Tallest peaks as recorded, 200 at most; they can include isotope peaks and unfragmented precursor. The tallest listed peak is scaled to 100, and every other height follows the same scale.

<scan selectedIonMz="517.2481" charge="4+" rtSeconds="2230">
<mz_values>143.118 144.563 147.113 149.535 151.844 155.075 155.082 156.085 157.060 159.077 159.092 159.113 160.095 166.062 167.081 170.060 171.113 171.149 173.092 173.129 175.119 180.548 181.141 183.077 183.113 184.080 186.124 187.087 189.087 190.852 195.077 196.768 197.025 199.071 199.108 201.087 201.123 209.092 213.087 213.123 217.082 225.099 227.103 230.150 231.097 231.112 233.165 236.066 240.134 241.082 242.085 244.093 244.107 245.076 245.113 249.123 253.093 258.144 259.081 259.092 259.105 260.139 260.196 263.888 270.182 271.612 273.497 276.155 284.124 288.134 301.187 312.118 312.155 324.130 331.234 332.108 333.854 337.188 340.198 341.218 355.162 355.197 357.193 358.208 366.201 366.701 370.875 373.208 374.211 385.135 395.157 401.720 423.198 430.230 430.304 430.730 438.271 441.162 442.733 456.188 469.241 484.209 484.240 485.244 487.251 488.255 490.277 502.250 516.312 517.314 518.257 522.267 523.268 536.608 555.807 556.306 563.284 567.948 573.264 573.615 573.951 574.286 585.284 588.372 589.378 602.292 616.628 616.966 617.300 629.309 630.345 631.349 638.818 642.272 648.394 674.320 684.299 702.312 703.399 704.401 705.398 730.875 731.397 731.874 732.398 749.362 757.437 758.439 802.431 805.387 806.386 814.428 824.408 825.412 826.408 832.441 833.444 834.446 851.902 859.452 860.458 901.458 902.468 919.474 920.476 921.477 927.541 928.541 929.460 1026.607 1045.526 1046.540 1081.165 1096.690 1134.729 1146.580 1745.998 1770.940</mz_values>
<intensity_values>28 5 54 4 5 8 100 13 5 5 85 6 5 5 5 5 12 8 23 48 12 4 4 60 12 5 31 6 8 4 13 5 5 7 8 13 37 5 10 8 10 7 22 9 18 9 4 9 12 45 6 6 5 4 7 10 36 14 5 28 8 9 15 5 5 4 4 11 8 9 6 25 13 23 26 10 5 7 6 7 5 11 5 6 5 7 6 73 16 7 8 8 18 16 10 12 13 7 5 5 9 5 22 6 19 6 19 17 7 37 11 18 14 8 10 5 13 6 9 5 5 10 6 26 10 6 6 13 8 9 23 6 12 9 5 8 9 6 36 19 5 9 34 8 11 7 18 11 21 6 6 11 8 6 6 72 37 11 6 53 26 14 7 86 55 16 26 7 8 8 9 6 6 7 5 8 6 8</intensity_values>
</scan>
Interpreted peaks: 147.113 (y1+), 159.092 (imm W), 160.095 (imm W isotope), 173.092 (a2+), 183.077 (b2-H2O+), 184.080 (b2-H2O+ isotope), 201.087 (b2+), 258.144 (y2-H2O+), 276.155 (y2+), 301.187 (int(ATK)), 312.118 (b3-H2O+), 355.197 (y3-H2O+), 357.193 (y6-H2O++), 358.208 (int(GATK)), 366.201 (y6++), 373.208 (y3+), 374.211 (y3+ isotope), 401.720 (y7++), 430.230 (y8++), 430.730 (y8++ isotope), 441.162 (b4-H2O+), 484.240 (y4-H2O+), 485.244 (y4-H2O+ isotope), 502.250 (y4+), 536.608 (y14+++), 629.309 (y11-H2O++), 630.345 (y5+), 631.349 (y5+ isotope), 730.875 (y13++), 731.397 (y6+), 732.398 (y6+ isotope), 802.431 (y7+), 859.452 (y8+), 860.458 (y8+ isotope), 1045.526 (y9+), 1146.580 (y10+)
Peptide call: EAEEFGKETWGATKEPEK (99%)
Mods: none; Chemical formula: C91H136N22O33; Theoretical neutral mass: 2064.9640 Da; Mass error: -0.3 ppm; Intensity explained: 28%; Neutral mass: 2064.963 Da

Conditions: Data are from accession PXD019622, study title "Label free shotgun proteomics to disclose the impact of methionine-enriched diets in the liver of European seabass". Species sampled: Dicentrarchus labrax. Sample conditions: material: liver; time: 85 days of feeding. For digestion, trypsin was used. These spectra were measured on Q Exactive.